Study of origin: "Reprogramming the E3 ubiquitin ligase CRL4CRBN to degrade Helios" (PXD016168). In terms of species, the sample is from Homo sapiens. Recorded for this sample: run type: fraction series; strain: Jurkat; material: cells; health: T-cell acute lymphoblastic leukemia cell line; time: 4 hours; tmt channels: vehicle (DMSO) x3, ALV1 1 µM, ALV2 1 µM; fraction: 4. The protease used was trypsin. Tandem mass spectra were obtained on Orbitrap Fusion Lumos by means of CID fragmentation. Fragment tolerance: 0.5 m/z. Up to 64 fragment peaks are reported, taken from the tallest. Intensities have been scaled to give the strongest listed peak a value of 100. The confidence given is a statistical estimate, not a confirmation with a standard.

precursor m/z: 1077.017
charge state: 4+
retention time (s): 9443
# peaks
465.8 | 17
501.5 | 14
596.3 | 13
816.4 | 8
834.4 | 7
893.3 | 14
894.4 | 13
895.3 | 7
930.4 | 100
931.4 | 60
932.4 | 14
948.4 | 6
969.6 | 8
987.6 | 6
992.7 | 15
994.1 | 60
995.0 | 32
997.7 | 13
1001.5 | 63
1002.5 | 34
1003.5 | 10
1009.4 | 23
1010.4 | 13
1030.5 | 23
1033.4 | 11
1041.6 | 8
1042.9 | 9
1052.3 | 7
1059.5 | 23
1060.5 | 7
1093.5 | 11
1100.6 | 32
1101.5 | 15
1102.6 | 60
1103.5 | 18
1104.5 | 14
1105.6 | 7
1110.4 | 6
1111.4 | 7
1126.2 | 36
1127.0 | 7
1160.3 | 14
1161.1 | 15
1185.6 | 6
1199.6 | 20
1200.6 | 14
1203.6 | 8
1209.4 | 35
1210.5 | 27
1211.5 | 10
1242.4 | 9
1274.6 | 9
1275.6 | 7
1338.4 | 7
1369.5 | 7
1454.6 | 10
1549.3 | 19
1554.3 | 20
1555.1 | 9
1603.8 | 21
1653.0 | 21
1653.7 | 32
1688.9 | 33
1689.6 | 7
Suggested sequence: [+229.1629]-DAYGNC[+57.0215]VTVC[+57.0215]NM[+15.9949]ENLDPLGIHTGESIVVAPSQTLNDR
Match confidence: 90%
Calculated monoisotopic mass: 4304.0351 Da | Bonds covered: 12 of 36 | Protein: Multifunctional protein CAD (CAD, P27708) | Location: 607-643 | Protein's organism: Homo sapiens | Stretches of unproven order: D1-V7, N11-M12, E13-L15, P17-L18, G19-I26, P30-R37
Peak identities:
930.4  y8
1001.5  y9
994.1  b15(2+)
1102.6  y21(2+)
931.4  y8 13C
1209.4  b9
1002.5  y9 13C
1100.6  y10
1210.5  b9 13C
1009.4  b7
1653.0  b28(2+)
1199.6  y11
465.8  y8(2+)
1101.5  y10 13C
893.3  b6-NH3
1160.3  y22(2+)
1200.6  y11 13C
501.5  y9(2+)
1010.4  b7 13C
997.7  y19(2+)
816.4  y7-NH3
1369.5  b10
1338.4  y25(2+)
1110.4  b8